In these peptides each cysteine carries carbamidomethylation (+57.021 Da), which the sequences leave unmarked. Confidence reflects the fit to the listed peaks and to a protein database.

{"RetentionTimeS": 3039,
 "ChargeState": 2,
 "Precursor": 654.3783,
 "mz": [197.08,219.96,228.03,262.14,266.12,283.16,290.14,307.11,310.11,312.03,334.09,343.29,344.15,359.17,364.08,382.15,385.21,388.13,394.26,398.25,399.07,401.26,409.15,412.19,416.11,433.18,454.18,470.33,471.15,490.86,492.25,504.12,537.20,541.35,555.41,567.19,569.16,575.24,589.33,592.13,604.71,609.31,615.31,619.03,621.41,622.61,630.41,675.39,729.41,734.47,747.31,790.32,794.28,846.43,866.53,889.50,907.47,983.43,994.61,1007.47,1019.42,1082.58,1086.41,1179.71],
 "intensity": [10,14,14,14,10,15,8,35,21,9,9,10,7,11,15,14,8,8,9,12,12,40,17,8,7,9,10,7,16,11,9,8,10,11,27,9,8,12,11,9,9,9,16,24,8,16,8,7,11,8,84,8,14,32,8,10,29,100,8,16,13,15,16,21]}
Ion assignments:
401.26	y3
747.31	y7
846.43	y8
983.43	y9
492.25	y9++
1082.58	y10
1179.71	y11
907.47	b9
729.41	y7-H2O
307.11	b3-H2O
630.41	b6-H2O
889.50	b9-H2O
What it could be:
- KPVHVSSGDLLR | near certain
PTMs: none
Elemental formula: C57H98N18O17
Monoisotopic mass: 1306.7357 Da
Precursor mass error: +4.8 ppm
Explained intensity: 40%
Bond coverage: 6 of 11
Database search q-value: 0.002
Observed mass: 1306.742 Da
Order taken from the database: S6-D9, L10-R12

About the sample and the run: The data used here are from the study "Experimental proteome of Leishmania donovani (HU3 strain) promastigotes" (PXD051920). Organism(s): Leishmania donovani. Sample conditions: strain: HU3; material: promastigote cells; time: mid-logarithmic growth phase; medium: RPMI with 10% fetal bovine serum and hemin. The digesting enzyme was trypsin. Spectra from LTQ Orbitrap Velos. Fragments were measured at unit resolution, so match them within 0.5 m/z.